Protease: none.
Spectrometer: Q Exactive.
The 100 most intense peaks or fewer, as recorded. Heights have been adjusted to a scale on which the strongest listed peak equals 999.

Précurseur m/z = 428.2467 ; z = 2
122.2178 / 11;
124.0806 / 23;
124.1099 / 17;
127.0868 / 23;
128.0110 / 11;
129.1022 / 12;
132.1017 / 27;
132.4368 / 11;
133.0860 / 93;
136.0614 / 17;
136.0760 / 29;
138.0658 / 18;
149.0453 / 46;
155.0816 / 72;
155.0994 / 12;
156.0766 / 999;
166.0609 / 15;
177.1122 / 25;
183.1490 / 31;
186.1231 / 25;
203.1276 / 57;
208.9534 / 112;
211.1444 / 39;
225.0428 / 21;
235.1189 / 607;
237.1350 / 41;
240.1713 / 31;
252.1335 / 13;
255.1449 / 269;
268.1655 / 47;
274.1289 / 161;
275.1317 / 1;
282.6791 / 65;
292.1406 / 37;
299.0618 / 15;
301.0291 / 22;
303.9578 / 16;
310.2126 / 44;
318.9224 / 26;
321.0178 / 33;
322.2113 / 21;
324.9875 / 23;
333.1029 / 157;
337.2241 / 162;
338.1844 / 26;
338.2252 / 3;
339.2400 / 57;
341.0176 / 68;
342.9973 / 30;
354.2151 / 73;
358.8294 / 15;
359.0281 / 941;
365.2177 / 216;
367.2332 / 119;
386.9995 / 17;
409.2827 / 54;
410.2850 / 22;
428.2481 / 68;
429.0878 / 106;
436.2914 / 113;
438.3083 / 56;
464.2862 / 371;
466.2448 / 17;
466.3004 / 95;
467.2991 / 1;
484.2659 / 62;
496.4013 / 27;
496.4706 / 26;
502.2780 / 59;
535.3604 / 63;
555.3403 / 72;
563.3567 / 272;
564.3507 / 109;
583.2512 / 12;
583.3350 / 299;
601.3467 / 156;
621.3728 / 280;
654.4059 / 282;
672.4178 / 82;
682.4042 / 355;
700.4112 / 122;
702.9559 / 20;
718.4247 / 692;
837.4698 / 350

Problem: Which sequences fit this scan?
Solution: HPGPIVVH, confident

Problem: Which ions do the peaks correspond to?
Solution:
m/z 127.0868: internal PG-CO
m/z 138.0658: y1-H2O
m/z 155.0816: internal PG
m/z 156.0766: y1
m/z 183.1490: internal PI-CO
m/z 211.1444: internal PI
m/z 235.1189: b2
m/z 237.1350: y2-H2O
m/z 252.1335: internal PGP
m/z 255.1449: y2
m/z 268.1655: internal GPI
m/z 274.1289: b3-H2O
m/z 275.1317: b3-H2O isotope
m/z 282.6791: y5^2+
m/z 292.1406: b3
m/z 310.2126: internal PIV
m/z 354.2151: y3
m/z 365.2177: internal PGPI
m/z 367.2332: internal GPIV
m/z 409.2827: internal PIVV
m/z 410.2850: internal PIVV isotope
m/z 428.2481: p^2+
m/z 464.2862: internal PGPIV
m/z 484.2659: b5-H2O
m/z 502.2780: b5
m/z 563.3567: internal PGPIVV
m/z 564.3507: y5
m/z 583.3350: b6-H2O
m/z 601.3467: b6
m/z 621.3728: y6
m/z 672.4178: a7
m/z 682.4042: b7-H2O
m/z 700.4112: b7
m/z 718.4247: y7

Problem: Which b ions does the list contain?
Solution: b2, b3, b5, b6 and b7.

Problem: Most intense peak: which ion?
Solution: That peak, m/z 156.0766, is y1: the last residue (H), charge 1+.

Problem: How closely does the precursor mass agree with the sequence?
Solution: The calculated m/z is 428.2454, so the error is +3.0 ppm.

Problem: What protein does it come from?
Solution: Tyrosine-protein phosphatase non-receptor type 7 (PTPN7, P35236), residues 283 to 290.